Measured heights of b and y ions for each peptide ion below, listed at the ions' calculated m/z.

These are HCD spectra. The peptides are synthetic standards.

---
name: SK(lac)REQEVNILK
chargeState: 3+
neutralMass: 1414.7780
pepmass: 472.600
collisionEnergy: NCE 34
mass_to_charge: [147.113,187.144,222.632,244.166,260.197,287.153,288.155,351.182,373.281,415.704,422.250,444.257,465.238,487.324,522.259,564.822,573.299,586.392,664.880,701.358,715.435,830.400,843.493,929.469,1043.512,1156.596]
RelativeIntensity: [0.917,0.028,0.059,0.043,1.000,0.033,0.083,0.085,0.168,0.158,0.015,0.128,0.036,0.289,0.077,0.135,0.174,0.219,0.089,0.176,0.131,0.321,0.052,0.101,0.297,0.041]
ann: ["y1","y3++","b3++","y4++","y2","b4++","b2","b5++","y3","b6++","y7++","b3","b7++","y4","b8++","y9++","b4","y5","y10++","b5","y6","b6","y7","b7","b8","b9"]

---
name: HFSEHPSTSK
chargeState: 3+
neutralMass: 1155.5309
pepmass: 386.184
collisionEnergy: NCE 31
mass_to_charge: [147.113,234.145,260.142,285.135,319.638,328.672,335.193,372.167,393.193,411.680,422.225,436.709,462.204,501.209,505.720,510.243,519.277,638.268,656.336,735.321,785.379,872.411]
RelativeIntensity: [0.602,0.160,0.994,0.505,0.490,0.130,0.205,0.102,0.018,0.169,0.484,0.158,0.038,1.000,0.050,0.263,0.866,0.418,0.090,0.002,0.003,0.016]
ann: ["y1","y2","y5++","b2","b5++","y6++","y3","b3","y7++","b7++","y4","y8++","b8++","b4","b9++","y9++","y5","b5","y6","b6","y7","y8"]

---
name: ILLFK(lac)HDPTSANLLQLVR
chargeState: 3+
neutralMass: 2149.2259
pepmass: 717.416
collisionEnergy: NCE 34
mass_to_charge: [175.119,227.175,274.187,387.271,515.330,628.414,741.498,761.917,855.541,926.578,939.530,962.536,1013.610,1114.658,1211.711,1326.738]
RelativeIntensity: [0.722,0.664,0.182,0.187,0.575,1.000,0.343,0.089,0.498,0.172,0.256,0.217,0.362,0.108,0.694,0.237]
ann: ["y1","b2","y2","y3","y4","y5","y6","b13++","y7","y8","b7","y16++","y9","y10","y11","y12"]

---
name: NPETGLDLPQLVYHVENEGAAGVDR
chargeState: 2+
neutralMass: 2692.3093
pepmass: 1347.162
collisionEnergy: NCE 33
mass_to_charge: [175.119,212.103,290.146,341.146,442.193,446.236,499.215,517.273,612.299,645.331,727.326,774.374,840.410,888.417,927.461,984.003,1017.460,1116.528,1177.093,1253.587,1290.141,1416.650,1515.719,1628.803,1756.861,1853.914,1966.998]
RelativeIntensity: [0.566,0.317,0.093,0.320,0.239,0.122,0.087,0.161,0.133,0.455,0.527,0.133,0.242,0.353,0.363,0.375,0.415,0.523,0.105,0.770,0.099,0.952,0.376,0.158,0.128,1.000,0.210]
ann: ["y1","b2","y2","b3","b4","y4","b5","y5","b6","y7","b7","y8","b8","y9","y17++","y18++","y10","y11","y22++","y12","y24++","y13","y14","y15","y16","y17","y18"]

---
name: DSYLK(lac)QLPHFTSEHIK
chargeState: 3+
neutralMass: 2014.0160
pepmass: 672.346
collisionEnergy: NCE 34
mass_to_charge: [147.113,203.066,260.197,366.130,397.256,479.214,499.756,526.298,548.283,604.825,613.330,651.330,668.854,714.378,768.912,825.454,861.446,906.986,920.472,998.505,1095.558,1208.642,1336.701]
RelativeIntensity: [0.180,0.169,0.126,0.176,0.094,0.052,0.188,0.043,0.270,0.093,0.076,0.021,0.069,0.199,0.430,0.235,0.272,0.039,0.028,0.149,1.000,0.136,0.064]
ann: ["y1","b2","y2","b3","y3","b4","y8++","y4","y9++","y10++","y5","b10++","y11++","y6","y12++","y13++","y7","y14++","b7","y8","y9","y10","y11"]

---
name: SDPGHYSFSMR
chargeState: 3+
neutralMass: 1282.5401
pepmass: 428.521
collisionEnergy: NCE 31
mass_to_charge: [153.583,175.119,197.099,203.066,270.634,306.159,372.651,393.191,446.185,464.211,492.721,494.199,540.260,541.248,598.761,627.292,790.355,927.414,984.436]
RelativeIntensity: [0.004,0.258,0.032,0.485,0.025,0.095,0.008,0.488,0.005,0.644,0.329,0.010,0.222,1.000,0.022,0.540,0.592,0.041,0.070]
ann: ["y2++","y1","y3++","b2","y4++","y2","b7++","y3","b8++","y7++","y8++","b5","y4","y9++","y10++","y5","y6","y7","y8"]

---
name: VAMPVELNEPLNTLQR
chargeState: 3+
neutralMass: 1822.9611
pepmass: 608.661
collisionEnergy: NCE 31
mass_to_charge: [171.113,175.119,302.153,303.178,399.206,416.262,421.248,485.769,517.309,542.791,627.317,631.352,740.401,744.436,761.915,827.435,841.489,854.444,970.532,983.487,1080.539,1084.575,1197.659,1326.701]
RelativeIntensity: [0.448,0.338,0.124,0.075,0.084,0.184,0.365,0.006,0.166,0.027,0.105,0.528,0.050,0.351,0.063,0.054,1.000,0.081,0.075,0.048,0.014,0.067,0.036,0.044]
ann: ["b2","y1","b3","y2","b4","y3","y7++","y8++","y4","y9++","b6","y5","b7","y6","y13++","y14++","y7","b8","y8","b9","b10","y9","y10","y11"]

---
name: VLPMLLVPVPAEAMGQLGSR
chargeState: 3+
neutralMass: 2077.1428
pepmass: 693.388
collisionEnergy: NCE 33
mass_to_charge: [175.119,213.160,319.172,554.337,558.777,617.337,748.377,819.414,948.457,1019.494,1116.547,1312.668]
RelativeIntensity: [0.625,0.194,0.372,0.895,0.664,0.865,0.782,0.407,0.532,0.517,1.000,0.440]
ann: ["y1","b2","y3","b5","y11++","y6","y7","y8","y9","y10","y11","y13"]